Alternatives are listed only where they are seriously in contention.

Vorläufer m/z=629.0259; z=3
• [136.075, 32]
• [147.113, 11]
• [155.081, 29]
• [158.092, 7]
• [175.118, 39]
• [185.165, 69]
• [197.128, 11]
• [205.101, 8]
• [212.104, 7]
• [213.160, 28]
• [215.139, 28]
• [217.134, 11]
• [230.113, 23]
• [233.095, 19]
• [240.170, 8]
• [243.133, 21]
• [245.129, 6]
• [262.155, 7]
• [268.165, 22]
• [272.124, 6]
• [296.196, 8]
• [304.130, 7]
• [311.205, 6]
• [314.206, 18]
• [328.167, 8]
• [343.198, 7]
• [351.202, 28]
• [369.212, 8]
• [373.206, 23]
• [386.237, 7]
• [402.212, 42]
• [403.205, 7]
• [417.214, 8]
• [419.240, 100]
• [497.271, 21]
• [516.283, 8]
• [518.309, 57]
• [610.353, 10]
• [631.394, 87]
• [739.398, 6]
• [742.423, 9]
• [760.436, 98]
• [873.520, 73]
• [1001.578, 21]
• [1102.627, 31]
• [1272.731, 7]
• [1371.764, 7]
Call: VLTMAPGLTQLEIVPFR
Confidence: 99%
Other candidates: n/a
Modifications: none | Molecular formula: C87H145N21O23S | Precursor error: +0.8 ppm | Neutral mass: 1884.056 Da | Residues the ladder does not order: V1-L2, M4-A5, G7-L8, P15-F16
Ion assignments:
• [136.075, 32] "?"
• [147.113, 11] "?"
• [155.081, 29] "PG internal"
• [158.092, 7] "y1-NH3"
• [175.118, 39] "y1"
• [185.165, 69] "a2"
• [197.128, 11] "VP internal"
• [205.101, 8] "TM-CO internal"
• [212.104, 7] "TQ-H2O internal"
• [213.160, 28] "b2"
• [215.139, 28] "LT internal"
• [217.134, 11] "PF-CO internal"
• [230.113, 23] "TQ internal"
• [233.095, 19] "TM internal"
• [240.170, 8] "?"
• [243.133, 21] "LE internal"
• [245.129, 6] "PF internal"
• [262.155, 7] "?"
• [268.165, 22] "PGL internal"
• [272.124, 6] "?"
• [296.196, 8] "b3-H2O"
• [304.130, 7] "TMA internal"
• [311.205, 6] "?"
• [314.206, 18] "b3"
• [328.167, 8] "?"
• [343.198, 7] "LTQ internal"
• [351.202, 28] "?"
• [369.212, 8] "PGLT internal"
• [373.206, 23] "?"
• [386.237, 7] "?"
• [402.212, 42] "y3-NH3"
• [403.205, 7] "?"
• [417.214, 8] "LTMA internal"
• [419.240, 100] "y3"
• [497.271, 21] "PGLTQ internal"
• [516.283, 8] "b5"
• [518.309, 57] "y4"
• [610.353, 10] "PGLTQL internal"
• [631.394, 87] "y5"
• [739.398, 6] "?"
• [742.423, 9] "y6-H2O"
• [760.436, 98] "y6"
• [873.520, 73] "y7"
• [1001.578, 21] "y8"
• [1102.627, 31] "y9"
• [1272.731, 7] "y11"
• [1371.764, 7] "?"

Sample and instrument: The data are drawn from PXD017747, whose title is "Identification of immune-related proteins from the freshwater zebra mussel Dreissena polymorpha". Source organism: Dreissena polymorpha. Proteolysis was carried out with trypsin. These spectra were measured on Q Exactive HF.